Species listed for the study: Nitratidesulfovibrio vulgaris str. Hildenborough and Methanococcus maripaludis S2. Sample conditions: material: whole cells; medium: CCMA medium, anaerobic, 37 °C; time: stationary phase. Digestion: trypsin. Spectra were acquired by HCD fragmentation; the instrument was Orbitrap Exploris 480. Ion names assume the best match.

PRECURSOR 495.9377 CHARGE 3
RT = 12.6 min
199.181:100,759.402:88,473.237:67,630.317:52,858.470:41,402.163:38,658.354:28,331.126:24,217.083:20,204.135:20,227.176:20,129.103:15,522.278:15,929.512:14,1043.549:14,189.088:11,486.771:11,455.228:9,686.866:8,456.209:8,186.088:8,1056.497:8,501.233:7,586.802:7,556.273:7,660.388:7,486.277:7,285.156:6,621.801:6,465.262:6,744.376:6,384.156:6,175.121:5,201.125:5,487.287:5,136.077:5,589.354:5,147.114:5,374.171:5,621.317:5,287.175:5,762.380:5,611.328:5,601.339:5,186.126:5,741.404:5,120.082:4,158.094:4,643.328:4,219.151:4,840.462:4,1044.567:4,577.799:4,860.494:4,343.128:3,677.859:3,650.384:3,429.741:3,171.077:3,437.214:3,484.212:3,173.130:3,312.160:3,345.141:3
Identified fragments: 129.103 y1-H2O, 147.114 y1, 158.094 internal NA-CO, 173.130 internal IS-CO, 186.088 internal NA, 186.126 y2-H2O, 189.088 internal SE-CO, 199.181 a2, 201.125 internal IS, 204.135 y2, 217.083 internal SE, 227.176 b2, 285.156 internal NAV, 331.126 internal SEN, 402.163 internal SENA, 429.741 y9 2+, 455.228 y5-H2O, 456.209 y5-NH3, 465.262 y10 2+, 473.237 y5, 522.278 y11 2+, 577.799 y12-H2O 2+, 586.802 y12 2+, 601.339 y6, 621.317 y13-H2O 2+, 621.801 y13-NH3 2+, 630.317 y13 2+, 658.354 y7, 677.859 y14-H2O 2+, 686.866 y14 2+, 759.402 y8, 840.462 y9-H2O, 858.470 y9, 929.512 y10, 1043.549 y11
What it could be:
#1 LISENAVTGKPGDGK (prob. 0.50)
#2 IISENAVTGKPGDGK (prob. 0.50)
Observed mass: 1484.791 Da